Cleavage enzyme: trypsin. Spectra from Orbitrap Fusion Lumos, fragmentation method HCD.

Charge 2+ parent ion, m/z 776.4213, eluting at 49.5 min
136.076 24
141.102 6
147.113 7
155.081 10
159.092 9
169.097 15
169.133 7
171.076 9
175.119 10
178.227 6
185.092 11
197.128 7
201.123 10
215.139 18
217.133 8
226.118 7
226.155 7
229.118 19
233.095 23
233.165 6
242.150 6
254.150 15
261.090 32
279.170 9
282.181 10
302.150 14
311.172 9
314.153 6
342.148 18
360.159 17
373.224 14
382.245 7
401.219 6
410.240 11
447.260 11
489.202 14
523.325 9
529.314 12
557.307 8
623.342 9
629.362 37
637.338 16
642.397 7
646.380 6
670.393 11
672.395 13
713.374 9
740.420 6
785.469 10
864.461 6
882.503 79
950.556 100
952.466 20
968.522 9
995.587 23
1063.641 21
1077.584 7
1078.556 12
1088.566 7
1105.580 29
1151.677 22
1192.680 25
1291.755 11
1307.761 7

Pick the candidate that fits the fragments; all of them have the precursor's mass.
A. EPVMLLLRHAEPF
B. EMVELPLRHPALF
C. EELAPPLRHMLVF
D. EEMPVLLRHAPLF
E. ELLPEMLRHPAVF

(B)

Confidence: very strong, 99%
Labelled peaks: 950.556 is y8; 261.090 is b2; 1105.580 is b9; 1192.680 is y10; 233.095 is a2; 1063.641 is y9; 342.148 is b3-H2O; 360.159 is b3; 637.338 is b11++; 489.202 is b4; 672.395 is internal PLRHPA; 1291.755 is y11; 447.260 is y4; 282.181 is internal PAL; 968.522 is b8; 279.170 is y2; 1077.584 is a9; 740.420 is y6; 646.380 is y11++